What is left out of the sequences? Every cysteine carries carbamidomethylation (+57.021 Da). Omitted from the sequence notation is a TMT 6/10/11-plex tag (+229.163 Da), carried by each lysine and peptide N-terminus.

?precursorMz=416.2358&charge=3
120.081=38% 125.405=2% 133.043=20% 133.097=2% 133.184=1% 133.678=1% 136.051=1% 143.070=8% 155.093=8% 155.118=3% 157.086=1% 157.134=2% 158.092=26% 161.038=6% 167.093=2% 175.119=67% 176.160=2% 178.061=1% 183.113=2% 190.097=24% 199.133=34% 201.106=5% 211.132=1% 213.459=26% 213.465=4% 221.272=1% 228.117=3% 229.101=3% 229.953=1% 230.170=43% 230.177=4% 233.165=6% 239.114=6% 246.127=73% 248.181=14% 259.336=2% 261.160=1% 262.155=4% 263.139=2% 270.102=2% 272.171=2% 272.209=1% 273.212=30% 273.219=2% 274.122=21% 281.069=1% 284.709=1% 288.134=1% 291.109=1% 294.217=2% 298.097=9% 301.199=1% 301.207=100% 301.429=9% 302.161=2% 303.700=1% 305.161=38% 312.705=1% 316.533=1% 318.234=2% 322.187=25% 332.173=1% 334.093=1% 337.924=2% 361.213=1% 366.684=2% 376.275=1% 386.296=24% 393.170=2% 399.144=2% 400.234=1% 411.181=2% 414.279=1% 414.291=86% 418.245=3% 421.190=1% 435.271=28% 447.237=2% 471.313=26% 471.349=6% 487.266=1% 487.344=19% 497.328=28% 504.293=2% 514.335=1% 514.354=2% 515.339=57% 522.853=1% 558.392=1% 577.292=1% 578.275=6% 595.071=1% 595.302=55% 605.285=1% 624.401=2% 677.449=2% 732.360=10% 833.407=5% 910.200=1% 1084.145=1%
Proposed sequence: ALTHCIFR
Confidence: 0.99
Modifications: only the fixed ones; Precursor mass error: +0.1 ppm; Intensity explained: 76%; Protein's organism: Mus musculus; Measured neutral mass: 1245.686 Da; Residues whose order the peaks leave open: none
Peak identities:
175.119,y1
322.187,y2
435.271,y3
595.302,y4
732.360,y5
366.684,y5++
833.407,y6
301.207,b1
414.291,b2
515.339,b3
158.092,y1-NH3
305.161,y2-NH3
418.245,y3-NH3
577.292,y4-H2O
578.275,y4-NH3
497.328,b3-H2O
273.212,a1
386.296,a2
487.344,a3
233.165,int. IF-CO
239.114,int. TH
246.127,int. CI-CO
261.160,int. IF
270.102,int. HC-CO
274.122,int. CI
298.097,int. HC
399.144,int. THC
411.181,int. HCI
421.190,int. CIF
120.081,F immonium
133.043,C(cam) immonium
230.170,intact tag

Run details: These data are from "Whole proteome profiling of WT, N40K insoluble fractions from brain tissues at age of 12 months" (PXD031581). The sample material stems from Mus musculus. Conditions of this sample: run type: fraction series; material: hippocampus; time: 12 months of age; extract: RIPA-insoluble fraction (8 M urea, 2% SDS); tmt mix: wild type and N40K transgenic; fraction: 25. The peptides result from digestion with trypsin. Data were collected with HCD fragmentation on Q Exactive HF.